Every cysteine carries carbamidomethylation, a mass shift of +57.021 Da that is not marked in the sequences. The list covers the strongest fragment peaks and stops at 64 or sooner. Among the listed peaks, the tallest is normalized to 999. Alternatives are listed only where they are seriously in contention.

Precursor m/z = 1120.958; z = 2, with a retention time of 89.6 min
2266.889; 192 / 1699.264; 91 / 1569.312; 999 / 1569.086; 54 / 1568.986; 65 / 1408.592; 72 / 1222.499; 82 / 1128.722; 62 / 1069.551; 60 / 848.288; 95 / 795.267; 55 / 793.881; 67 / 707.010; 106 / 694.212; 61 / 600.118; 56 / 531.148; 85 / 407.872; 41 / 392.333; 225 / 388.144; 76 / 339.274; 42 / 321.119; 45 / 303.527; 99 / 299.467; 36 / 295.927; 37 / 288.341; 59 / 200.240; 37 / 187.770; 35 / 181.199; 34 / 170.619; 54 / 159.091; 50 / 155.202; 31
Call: (pyro)-QSGDCYTALKDWCSCFIF (0.90)
Molecular formula: C99H137N23O31S3 | Calculated mass: 2239.9013 Da | Explained intensity: 16% | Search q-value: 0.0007 | Protein: Barrier-to-autointegration factor-like protein (G4V9G9) | Location: 73-90 | Organism: Schistosoma mansoni | Observed mass: 2239.901 Da | Order not fixed by the main ion series: Q1-C5, A8-D11, C13-F18
Ion assignments: 848.288: b8-H2O, 531.148: b5, 1222.499: b11, 1408.592: b12, 694.212: b6, 795.267: b7, 159.091: immonium W

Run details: Source species: Schistosoma mansoni. The sample: material: esophageal fragment; time: adult, 45 days after mouse infection. Proteins were subjected to digestion with trypsin.